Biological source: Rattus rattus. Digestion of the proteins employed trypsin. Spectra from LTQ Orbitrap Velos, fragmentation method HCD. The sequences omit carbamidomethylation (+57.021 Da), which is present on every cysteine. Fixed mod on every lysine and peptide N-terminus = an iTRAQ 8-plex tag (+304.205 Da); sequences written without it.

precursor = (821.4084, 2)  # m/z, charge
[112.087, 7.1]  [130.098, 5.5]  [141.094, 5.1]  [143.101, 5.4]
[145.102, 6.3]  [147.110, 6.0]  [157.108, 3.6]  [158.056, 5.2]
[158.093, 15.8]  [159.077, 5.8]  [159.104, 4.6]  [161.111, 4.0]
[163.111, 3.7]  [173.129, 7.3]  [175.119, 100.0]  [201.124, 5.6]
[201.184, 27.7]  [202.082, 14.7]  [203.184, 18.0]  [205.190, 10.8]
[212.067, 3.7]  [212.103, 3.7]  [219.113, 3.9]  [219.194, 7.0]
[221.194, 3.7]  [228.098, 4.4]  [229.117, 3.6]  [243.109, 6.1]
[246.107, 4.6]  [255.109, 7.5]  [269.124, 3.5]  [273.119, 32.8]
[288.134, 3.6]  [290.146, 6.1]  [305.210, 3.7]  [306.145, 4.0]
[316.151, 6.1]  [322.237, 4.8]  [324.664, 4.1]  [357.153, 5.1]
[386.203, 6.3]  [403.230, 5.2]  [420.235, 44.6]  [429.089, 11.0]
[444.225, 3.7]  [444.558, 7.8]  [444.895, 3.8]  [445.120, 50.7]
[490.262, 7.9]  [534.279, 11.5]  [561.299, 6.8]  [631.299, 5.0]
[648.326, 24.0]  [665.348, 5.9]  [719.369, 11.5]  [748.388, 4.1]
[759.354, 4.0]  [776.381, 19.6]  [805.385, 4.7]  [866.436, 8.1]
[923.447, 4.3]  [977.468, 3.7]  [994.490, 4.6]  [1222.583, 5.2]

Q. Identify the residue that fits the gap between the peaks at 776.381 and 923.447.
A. The residue mass of phenylalanine (F) is 147.068, which matches the gap of 147.066.

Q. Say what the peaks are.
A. 175.119 -> y1, 290.146 -> y2, 403.230 -> y3, 490.262 -> y4, 561.299 -> y5, 719.369 -> y7, 866.436 -> y8, 1222.583 -> y11, 420.235 -> b1, 534.279 -> b2, 648.326 -> b3, 776.381 -> b4, 923.447 -> b5, 994.490 -> b6, 157.108 -> y1-H2O, 158.093 -> y1-NH3, 273.119 -> y2-NH3, 386.203 -> y3-NH3, 631.299 -> b3-NH3, 759.354 -> b4-NH3, 977.468 -> b6-NH3, 748.388 -> a4, 159.077 -> AS internal, 173.129 -> SL-CO internal, 201.124 -> SL internal, 219.113 -> FA internal, 228.098 -> SAS-H2O internal, 229.117 -> LD internal, 243.109 -> NQ internal, 246.107 -> SAS internal, 288.134 -> FAS-H2O internal, 306.145 -> FAS internal, 316.151 -> SLD internal, 357.153 -> NNQ internal, 112.087 -> immonium R-NH3, 305.210 -> whole tag

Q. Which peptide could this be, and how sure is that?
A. DNNQFASASLDR 99%

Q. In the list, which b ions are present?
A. b1, b2, b3, b4, b5 and b6.